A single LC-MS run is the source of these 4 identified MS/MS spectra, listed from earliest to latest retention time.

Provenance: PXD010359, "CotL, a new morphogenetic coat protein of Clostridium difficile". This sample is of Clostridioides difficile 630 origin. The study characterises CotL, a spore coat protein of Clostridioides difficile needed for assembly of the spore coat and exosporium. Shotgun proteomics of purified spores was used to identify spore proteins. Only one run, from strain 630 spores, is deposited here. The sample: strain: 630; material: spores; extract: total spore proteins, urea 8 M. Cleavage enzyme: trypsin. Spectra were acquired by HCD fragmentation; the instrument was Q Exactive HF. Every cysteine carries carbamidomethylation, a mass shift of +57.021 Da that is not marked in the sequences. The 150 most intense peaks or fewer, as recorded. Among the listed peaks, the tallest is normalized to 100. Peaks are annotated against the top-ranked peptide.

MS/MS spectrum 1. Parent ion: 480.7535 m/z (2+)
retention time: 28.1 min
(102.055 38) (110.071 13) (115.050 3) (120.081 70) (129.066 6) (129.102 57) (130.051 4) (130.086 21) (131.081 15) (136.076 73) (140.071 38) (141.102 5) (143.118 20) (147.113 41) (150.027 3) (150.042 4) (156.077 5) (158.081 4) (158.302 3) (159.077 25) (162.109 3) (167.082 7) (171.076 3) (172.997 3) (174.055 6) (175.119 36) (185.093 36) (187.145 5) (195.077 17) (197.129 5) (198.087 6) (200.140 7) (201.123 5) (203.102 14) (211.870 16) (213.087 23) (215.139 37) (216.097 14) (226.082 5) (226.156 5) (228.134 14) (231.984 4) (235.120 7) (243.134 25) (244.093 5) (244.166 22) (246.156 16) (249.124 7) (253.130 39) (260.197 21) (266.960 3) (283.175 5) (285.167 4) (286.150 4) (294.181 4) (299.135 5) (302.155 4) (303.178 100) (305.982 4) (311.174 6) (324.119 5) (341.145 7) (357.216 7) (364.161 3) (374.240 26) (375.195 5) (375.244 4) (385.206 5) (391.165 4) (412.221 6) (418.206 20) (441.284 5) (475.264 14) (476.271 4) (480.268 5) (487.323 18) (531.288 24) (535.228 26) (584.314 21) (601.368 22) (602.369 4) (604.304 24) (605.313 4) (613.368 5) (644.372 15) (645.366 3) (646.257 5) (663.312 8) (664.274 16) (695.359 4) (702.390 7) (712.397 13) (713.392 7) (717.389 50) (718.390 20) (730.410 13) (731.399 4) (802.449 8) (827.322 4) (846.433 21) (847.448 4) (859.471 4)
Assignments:
y1 147.113
y2 260.197
y3 374.240
y4 487.323
y4(2+) 244.166
y5 601.368
y6 730.410
y1-H2O 129.102
y1-NH3 130.086
y3-NH3 357.216
y6-H2O 712.397
b2-H2O 213.087
a1 102.055
a2 203.102
y3 13C 375.244
y5 13C 602.369
Peptide: ETENINLK - 0.95
Theoretical neutral mass: 959.4924 Da
Looks chimeric with: IEIEQTAR (2+, m/z 480.26): y1 175.119, b2 243.134, y2 246.156, y4 475.264, y5 604.304, y6 717.389, y7 846.433

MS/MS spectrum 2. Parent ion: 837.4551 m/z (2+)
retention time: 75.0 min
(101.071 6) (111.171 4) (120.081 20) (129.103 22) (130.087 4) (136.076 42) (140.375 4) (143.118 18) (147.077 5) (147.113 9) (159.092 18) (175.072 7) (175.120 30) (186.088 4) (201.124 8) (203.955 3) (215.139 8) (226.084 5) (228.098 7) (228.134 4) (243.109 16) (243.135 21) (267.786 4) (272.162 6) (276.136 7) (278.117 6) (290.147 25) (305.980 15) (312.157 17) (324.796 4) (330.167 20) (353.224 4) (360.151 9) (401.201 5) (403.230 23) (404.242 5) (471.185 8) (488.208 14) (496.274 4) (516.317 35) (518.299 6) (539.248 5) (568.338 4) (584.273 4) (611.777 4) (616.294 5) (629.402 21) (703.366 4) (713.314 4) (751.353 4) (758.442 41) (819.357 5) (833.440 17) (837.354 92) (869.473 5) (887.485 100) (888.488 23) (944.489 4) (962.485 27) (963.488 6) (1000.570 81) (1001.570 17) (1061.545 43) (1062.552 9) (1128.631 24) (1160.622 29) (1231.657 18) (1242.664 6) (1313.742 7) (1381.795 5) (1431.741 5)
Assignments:
y1 147.113
y5 518.299
y8 833.440
y9 962.485
y10 1061.545
y11 1160.622
y12 1231.657
b2 243.135
b3 330.167
y1-H2O 129.103
y1-NH3 130.087
y6-NH3 616.294
b3-H2O 312.157
b5-H2O 496.274
a2 215.139
internal SLA 272.162
y9 13C 963.488
y10 13C 1062.552
Peptide: LESLAVVESIDNGTVK - 0.99
Theoretical neutral mass: 1672.8883 Da

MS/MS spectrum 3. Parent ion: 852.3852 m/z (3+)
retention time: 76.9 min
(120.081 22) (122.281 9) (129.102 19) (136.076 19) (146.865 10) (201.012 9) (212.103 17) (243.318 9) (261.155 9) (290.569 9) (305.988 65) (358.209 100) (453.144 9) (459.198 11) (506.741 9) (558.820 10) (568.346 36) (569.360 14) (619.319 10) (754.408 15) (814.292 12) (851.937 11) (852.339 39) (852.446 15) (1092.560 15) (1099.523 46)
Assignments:
y2 261.155
y3 358.209
y5 568.346
y7 754.408
y10 1099.523
y1-H2O 129.102
internal PN 212.103
internal CEY 453.144
F immonium 120.081
Y immonium 136.076
Peptide: FDCEYVLAGGCAIDETGEPLPNK - 0.90
Theoretical neutral mass: 2554.1356 Da

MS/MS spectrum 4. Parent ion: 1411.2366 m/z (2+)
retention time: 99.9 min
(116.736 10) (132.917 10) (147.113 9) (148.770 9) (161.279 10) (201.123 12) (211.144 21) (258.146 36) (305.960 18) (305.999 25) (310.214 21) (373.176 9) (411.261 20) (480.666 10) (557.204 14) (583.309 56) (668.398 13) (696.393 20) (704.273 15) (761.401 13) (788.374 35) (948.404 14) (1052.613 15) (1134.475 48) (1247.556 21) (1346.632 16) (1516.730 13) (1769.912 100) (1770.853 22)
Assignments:
y1 147.113
y8 788.374
y9 948.404
y11 1134.475
y12 1247.556
y13 1346.632
y15 1516.730
b2 201.123
b3 258.146
b11 1052.613
internal VPL 310.214
internal PLVT 411.261
internal PLVTGD 583.309
Peptide: SLGVPLVTGDIPGVAVVLGECPDAESAAK - 0.90
Theoretical neutral mass: 2820.4579 Da